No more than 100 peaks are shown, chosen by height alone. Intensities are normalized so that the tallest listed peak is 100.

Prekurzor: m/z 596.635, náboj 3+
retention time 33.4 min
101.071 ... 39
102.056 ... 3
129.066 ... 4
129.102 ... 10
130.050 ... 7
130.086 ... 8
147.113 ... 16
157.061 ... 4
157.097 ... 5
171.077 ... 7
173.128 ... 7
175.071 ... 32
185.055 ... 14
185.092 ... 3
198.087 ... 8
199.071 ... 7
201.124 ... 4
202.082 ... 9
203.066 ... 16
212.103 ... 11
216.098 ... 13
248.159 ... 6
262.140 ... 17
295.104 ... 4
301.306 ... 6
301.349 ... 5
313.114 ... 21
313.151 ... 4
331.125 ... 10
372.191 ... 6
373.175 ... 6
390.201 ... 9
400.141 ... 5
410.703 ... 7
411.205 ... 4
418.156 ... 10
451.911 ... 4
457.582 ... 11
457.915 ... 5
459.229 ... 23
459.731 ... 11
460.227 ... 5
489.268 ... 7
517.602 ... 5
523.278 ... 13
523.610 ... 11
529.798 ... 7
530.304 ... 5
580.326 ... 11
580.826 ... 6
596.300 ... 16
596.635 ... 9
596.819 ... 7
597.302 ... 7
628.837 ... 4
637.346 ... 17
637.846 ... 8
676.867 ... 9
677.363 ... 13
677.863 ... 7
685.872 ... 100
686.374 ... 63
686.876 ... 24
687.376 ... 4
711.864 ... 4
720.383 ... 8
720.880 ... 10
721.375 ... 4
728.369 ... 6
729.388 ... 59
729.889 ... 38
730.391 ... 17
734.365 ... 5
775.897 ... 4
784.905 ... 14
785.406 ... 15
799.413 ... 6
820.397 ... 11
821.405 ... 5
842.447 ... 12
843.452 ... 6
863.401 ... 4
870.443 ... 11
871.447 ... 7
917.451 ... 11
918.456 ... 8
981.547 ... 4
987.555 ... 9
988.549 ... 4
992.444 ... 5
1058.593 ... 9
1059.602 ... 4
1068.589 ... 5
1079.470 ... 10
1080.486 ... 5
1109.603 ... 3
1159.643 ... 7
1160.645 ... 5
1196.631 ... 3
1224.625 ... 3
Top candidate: DSQSPNTATQRIVQDK
Estimated confidence: 0.99
Monoisotopic mass: 1786.8810 Da; Protein match: Transportin-2 (Tnpo2, Q99LG2); Residues whose order the peaks leave open: D1-S2, T9-I12
Matched peaks:
| m/z | ion |
|---|---|
| 101.071 | imm Q |
| 129.102 | y1-H2O |
| 130.086 | y1-NH3 |
| 147.113 | y1 |
| 157.097 | internal SP-CO |
| 175.071 | a2 |
| 185.055 | b2-H2O |
| 185.092 | internal SP |
| 198.087 | internal SQ-H2O |
| 203.066 | b2 |
| 212.103 | internal PN |
| 216.098 | internal SQ |
| 262.140 | y2 |
| 313.114 | b3-H2O |
| 313.151 | internal QSP |
| 331.125 | b3 |
| 372.191 | y3-H2O |
| 373.175 | y3-NH3 |
| 390.201 | y3 |
| 418.156 | b4 |
| 489.268 | y4 |
| 529.798 | y9^2 |
| 530.304 | y9^2+i |
| 580.326 | y10^2 |
| 580.826 | y10^2+i |
| 596.635 | precursor^3 |
| 628.837 | y11-NH3^2 |
| 637.346 | y11^2 |
| 637.846 | y11^2+i |
| 676.867 | y12-H2O^2 |
| 677.363 | y12-NH3^2 |
| 677.863 | y12-NH3^2+i |
| 685.872 | y12^2 |
| 686.374 | y12^2+i |
| 686.876 | y12^2+2i |
| 687.376 | y12^2+3i |
| 720.383 | y13-H2O^2 |
| 720.880 | y13-NH3^2 |
| 729.388 | y13^2 |
| 729.889 | y13^2+i |
| 730.391 | y13^2+2i |
| 784.905 | y14-NH3^2 |
| 785.406 | y14-NH3^2+i |
| 987.555 | y8 |
| 1058.593 | y9 |
| 1059.602 | y9+i |
| 1159.643 | y10 |
| 1160.645 | y10+i |

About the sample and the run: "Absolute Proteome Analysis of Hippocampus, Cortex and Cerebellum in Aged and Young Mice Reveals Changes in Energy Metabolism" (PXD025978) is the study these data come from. This sample is of Mus musculus origin. Sample details: strain: C57BL/10J; extract: SDS lysate, MED FASP LysC and trypsin digest. The proteins underwent trypsin digestion. Precursors were fragmented using HCD; instrument: Q Exactive HF.